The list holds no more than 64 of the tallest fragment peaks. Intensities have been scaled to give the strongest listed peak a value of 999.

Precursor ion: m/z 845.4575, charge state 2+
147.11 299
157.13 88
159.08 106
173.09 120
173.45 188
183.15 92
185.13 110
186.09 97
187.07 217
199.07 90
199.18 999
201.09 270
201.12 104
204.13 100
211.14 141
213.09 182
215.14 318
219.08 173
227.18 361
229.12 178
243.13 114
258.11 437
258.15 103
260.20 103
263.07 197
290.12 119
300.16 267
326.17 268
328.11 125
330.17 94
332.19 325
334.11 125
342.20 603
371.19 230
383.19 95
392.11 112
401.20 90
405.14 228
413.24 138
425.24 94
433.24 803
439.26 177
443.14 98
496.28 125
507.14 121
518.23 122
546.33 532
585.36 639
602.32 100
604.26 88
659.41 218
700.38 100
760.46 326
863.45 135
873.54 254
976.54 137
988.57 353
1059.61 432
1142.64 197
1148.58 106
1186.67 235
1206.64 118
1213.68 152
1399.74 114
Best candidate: LIDAAM(+15.99)ADLTIITGQK
Chance of being right: 99%
PTMs: oxidation on M6
Chemical formula: C73H128N18O25S
Matched intensity: 66%
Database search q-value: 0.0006
Peak labels:
147.11: y1+
332.19: y3+
433.24: y4+
546.33: y5+
659.41: y6+
760.46: y7+
873.54: y8+
988.57: y9+
1059.61: y10+
1206.64: y11+
227.18: b2+
342.20: b3+
413.24: b4+
258.15: y2-NH3+
1142.64: y11-CH4SO+
1213.68: y12-CH4SO+
1399.74: y14-CH4SO+
199.18: a2+
159.08: int(TG)
186.09: int(GQ)
187.07: int(DA)
201.12: int(ID-CO)
215.14: int(LT)
219.08: int(AM(+15.99))
229.12: int(ID)
258.11: int(DAA)
290.12: int(AAM(+15.99))
300.16: int(IDA)
330.17: int(DLT)
334.11: int(M(+15.99)AD)
371.19: int(IDAA)
401.20: int(ADLT)
405.14: int(DAAM(+15.99))

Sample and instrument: The origin of the sample is Fusobacterium nucleatum subsp. nucleatum ATCC 23726. The sample: strain: ATCC 23726; material: cells; genome: NZ_CP028109.1. Proteolysis was carried out with trypsin. Peptides were fragmented with HCD and the spectra were recorded on Orbitrap Fusion.